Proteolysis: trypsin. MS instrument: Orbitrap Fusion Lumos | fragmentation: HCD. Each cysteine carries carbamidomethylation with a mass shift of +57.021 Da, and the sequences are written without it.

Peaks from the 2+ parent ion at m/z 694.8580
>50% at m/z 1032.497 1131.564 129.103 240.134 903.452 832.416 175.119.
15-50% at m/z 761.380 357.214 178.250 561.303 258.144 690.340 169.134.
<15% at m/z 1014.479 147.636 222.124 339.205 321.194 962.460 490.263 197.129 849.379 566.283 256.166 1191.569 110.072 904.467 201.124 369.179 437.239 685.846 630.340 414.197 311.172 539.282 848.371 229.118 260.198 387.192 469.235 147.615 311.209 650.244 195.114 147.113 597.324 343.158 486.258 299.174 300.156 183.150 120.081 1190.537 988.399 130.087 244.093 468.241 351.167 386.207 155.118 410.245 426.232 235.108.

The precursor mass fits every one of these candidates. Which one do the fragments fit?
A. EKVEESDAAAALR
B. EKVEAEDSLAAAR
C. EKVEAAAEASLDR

C fits best. Series b and y, matched ions: 9 for A, 10 for B and 14 for C.

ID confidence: 0.99
Fragment matches: y(10) = 1032.497, y(11) = 1131.564, b(2)-H2O = 240.134, y(9) = 903.452, y(8) = 832.416, y(1) = 175.119, y(7) = 761.380, b(3) = 357.214, y(5) = 561.303, b(2) = 258.144, y(6) = 690.340, y(10)-H2O = 1014.479, b(3)-H2O = 339.205, y(4) = 490.263, y(11)++ = 566.283, int SL = 201.124, p-H2O++ = 685.846, y(12)++ = 630.340, b(5)-H2O = 539.282, int VE = 229.118, b(4)-NH3 = 469.235, b(4) = 486.258, int VEA = 300.156, b(4)-H2O = 468.241, y(3)-NH3 = 386.207